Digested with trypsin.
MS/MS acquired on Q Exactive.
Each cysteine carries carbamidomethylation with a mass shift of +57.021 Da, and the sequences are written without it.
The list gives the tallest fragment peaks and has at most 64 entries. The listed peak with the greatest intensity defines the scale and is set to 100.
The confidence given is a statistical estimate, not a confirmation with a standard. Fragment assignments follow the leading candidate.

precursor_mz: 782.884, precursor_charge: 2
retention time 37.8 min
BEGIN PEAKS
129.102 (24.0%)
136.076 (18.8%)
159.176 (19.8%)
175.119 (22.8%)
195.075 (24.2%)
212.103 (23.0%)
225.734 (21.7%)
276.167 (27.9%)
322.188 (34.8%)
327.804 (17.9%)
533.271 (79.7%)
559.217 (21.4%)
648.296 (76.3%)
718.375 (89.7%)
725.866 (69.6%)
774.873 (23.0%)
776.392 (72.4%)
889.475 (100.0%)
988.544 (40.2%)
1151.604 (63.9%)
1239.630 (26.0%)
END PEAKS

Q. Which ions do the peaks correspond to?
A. 175.119 -> y1 +R; 276.167 -> y2 +T; 533.271 -> y4 +QE; 648.296 -> y5 +D; 776.392 -> y6 +K; 889.475 -> y7 +L; 988.544 -> y8 +V; 1151.604 -> y9 +Y; 725.866 -> y12^2+ +PDS; 212.103 -> b2 +NP; 195.075 -> b2-NH3; 559.217 -> b5-H2O; 136.076 -> imm(Y)

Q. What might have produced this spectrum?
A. NPDSYVLKDQETR
Match confidence: almost certain

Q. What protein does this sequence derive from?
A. Lysine--tRNA ligase (A0A3Q7HVI2), residues 223 to 235.